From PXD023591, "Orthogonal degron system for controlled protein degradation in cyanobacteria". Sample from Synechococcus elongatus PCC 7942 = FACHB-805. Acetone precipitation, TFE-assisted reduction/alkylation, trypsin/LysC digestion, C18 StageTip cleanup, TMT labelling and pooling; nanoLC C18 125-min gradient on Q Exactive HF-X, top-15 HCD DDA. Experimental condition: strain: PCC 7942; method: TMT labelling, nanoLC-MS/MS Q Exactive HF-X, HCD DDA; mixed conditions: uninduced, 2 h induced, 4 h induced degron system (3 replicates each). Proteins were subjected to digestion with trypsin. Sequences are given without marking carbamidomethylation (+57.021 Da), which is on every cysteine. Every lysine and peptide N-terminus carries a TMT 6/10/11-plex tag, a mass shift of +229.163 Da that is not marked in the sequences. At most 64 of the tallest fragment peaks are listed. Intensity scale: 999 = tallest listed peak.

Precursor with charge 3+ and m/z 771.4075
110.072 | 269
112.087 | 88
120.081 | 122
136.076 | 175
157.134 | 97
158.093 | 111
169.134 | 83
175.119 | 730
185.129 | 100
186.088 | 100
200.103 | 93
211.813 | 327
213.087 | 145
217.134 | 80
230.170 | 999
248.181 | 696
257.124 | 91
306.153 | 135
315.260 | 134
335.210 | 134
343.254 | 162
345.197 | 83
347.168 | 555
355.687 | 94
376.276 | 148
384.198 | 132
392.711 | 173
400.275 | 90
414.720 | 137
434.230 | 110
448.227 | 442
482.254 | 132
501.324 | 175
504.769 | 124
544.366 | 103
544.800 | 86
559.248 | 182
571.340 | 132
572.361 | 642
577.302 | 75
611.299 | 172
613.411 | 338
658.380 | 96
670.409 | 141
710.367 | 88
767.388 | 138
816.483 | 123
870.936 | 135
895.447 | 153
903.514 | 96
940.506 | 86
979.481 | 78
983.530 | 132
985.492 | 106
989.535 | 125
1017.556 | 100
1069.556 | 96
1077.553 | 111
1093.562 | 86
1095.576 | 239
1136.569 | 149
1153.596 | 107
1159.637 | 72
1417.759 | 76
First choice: LGTAPFSNAAPVELRPDGDR, confident
Molecular formula: C98[13C]4H163N28[15N]O32 | Theoretical neutral mass: 2311.2123 Da | Error: -5.0 ppm | Bond coverage: 12 of 19 | Measured neutral mass: 2311.201 Da
Matched peaks:
- imm. R-NH3, 112.087
- imm. F, 120.081
- y1-NH3, 158.093
- y1, 175.119
- cleaved tag, 230.170
- internal NAA, 257.124
- a1, 315.260
- b1, 343.254
- y3, 347.168
- b2, 400.275
- y7++, 414.720
- b3, 501.324
- a4, 544.366
- y5, 559.248
- b4, 572.361
- y10++, 577.302
- b6, 816.483
- y16++, 870.936
- b7, 903.514
- b17++, 983.530
- y19++, 985.492
- b8, 1017.556
- b19++, 1069.556
- y10-NH3, 1136.569
- y10, 1153.596
- b10, 1159.637
Looks chimeric with: DHEVGQLAIAQGVDPDVAYARPEAHQLTQALGPR/5 at m/z 771.20, with b2 482.254, b3 611.299, b4 710.367, b5 767.388, b6 895.447, y13 1417.759